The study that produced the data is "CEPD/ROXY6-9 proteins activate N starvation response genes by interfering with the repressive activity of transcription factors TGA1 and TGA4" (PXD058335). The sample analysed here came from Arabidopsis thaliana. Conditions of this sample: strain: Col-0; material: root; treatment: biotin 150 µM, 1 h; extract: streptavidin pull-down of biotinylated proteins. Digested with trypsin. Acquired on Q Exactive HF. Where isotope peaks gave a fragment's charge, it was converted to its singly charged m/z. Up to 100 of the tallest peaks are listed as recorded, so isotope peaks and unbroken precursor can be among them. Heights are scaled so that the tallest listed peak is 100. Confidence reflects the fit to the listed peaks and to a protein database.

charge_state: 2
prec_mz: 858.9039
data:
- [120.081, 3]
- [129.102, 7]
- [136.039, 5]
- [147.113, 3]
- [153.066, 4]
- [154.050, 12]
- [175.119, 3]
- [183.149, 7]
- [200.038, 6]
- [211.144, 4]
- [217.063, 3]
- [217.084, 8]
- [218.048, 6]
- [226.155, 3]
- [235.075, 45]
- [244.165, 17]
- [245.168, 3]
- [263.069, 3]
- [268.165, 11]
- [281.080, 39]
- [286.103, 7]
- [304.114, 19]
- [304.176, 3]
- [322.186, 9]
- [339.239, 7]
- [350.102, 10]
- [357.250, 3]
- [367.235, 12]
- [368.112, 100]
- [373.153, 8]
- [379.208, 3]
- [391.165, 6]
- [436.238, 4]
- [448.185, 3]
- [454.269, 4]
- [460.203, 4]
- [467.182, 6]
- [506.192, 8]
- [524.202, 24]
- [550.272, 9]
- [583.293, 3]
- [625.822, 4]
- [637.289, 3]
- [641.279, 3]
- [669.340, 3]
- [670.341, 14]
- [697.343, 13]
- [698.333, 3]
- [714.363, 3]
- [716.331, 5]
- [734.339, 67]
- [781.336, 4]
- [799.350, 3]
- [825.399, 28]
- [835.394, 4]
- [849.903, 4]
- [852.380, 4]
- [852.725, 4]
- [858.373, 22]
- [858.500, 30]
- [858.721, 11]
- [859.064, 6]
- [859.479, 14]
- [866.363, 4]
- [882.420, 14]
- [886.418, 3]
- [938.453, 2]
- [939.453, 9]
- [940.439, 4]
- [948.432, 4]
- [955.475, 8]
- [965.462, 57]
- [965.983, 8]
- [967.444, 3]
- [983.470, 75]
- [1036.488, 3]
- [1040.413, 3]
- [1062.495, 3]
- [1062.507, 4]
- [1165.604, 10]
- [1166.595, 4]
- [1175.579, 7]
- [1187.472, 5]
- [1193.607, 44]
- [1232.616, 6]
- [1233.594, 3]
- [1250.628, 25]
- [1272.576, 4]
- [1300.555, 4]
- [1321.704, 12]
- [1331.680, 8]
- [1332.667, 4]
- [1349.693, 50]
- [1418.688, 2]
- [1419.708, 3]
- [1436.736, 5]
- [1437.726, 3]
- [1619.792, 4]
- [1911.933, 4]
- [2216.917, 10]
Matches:
1. AIHGGNFQGTPIGVSM(ox)D (high)
Mods: oxidation on M16
Chemical formula: C73H113N21O25S
Calculated mass: 1715.7937 Da
Mass error: -0.3 ppm
Intensity explained: 73%
Bond coverage: 12 of 16
Order taken from the database: A1-H3, G5-N6, M16-D17
Fragment matches: 368.112 is y_3; 983.470 is b_10; 734.339 is y_7; 965.462 is b_10-H2O; 1349.693 is b_14; 235.075 is int. SM(ox); 1193.607 is b_12; 281.080 is y_2; 825.399 is b_8; 1250.628 is b_13; 524.202 is y_5; 304.114 is y_3-CH4SO; 670.341 is y_7-CH4SO; 882.420 is b_9; 697.343 is b_7; 1321.704 is a_14; 367.235 is int. PIGV; 268.165 is int. PIG; 1165.604 is a_12; 350.102 is y_3-H2O; 550.272 is b_6; 322.186 is b_3; 1331.680 is b_14-H2O; 506.192 is y_5-H2O; 217.084 is y_2-CH4SO; 955.475 is a_10; 183.149 is int. PI-CO; 1232.616 is b_13-H2O; 467.182 is y_4; 391.165 is int. GVSM(ox); 716.331 is y_7-H2O; 1436.736 is b_15; 460.203 is y_5-CH4SO; 1062.507 is b_11-H2O; 625.822 is b_13++; 454.269 is int. PIGVS; 211.144 is int. PI; 849.903 is prec-H2O++; 1332.667 is b_14-NH3; 835.394 is y_8; 120.081 is F immonium; 637.289 is y_6; 217.063 is int. SM(ox)-H2O; 304.176 is b_3-H2O; 1419.708 is b_15-NH3; 1233.594 is b_13-NH3; 379.208 is b_4; 263.069 is y_2-H2O